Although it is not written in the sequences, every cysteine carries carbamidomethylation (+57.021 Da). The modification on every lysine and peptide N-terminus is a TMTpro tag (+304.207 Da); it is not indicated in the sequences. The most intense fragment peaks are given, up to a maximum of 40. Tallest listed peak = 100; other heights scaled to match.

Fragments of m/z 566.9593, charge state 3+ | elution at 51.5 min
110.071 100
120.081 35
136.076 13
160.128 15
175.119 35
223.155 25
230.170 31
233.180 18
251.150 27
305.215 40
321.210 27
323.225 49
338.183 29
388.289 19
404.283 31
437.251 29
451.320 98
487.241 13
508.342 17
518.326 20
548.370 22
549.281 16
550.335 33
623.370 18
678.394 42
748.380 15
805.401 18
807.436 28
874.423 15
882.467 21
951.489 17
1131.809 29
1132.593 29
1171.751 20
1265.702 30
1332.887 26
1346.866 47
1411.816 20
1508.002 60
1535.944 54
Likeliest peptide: VNDDGSEQLVYR (confidence 0.99)
Chemical formula: C66[13C]7H116N18[15N]2O26
Precursor error: +0.9 ppm
Explained intensity: 30%
Bond coverage: 10 of 11
Species: Rattus norvegicus
Measured neutral mass: 1697.856 Da
Assigned peaks: 678.394 [y5]; 305.215 [whole tag]; 175.119 [y1]; 550.335 [y4]; 404.283 [b1]; 437.251 [y3]; 338.183 [y2]; 807.436 [y6]; 518.326 [b2]; 805.401 [b5]; 951.489 [y8]; 874.423 [b6-H2O]; 748.380 [b4]; 136.076 [imm Y]

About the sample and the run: The sample under study is from Rattus norvegicus. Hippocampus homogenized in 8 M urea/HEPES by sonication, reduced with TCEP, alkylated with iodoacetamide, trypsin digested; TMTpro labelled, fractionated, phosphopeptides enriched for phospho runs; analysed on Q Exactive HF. Experimental condition: material: hippocampus; time: young adult (8 weeks old at start); tmt mix: ethanol gavage and water gavage rats; fraction: 11. enzyme=trypsin. MS/MS acquired on Q Exactive HF.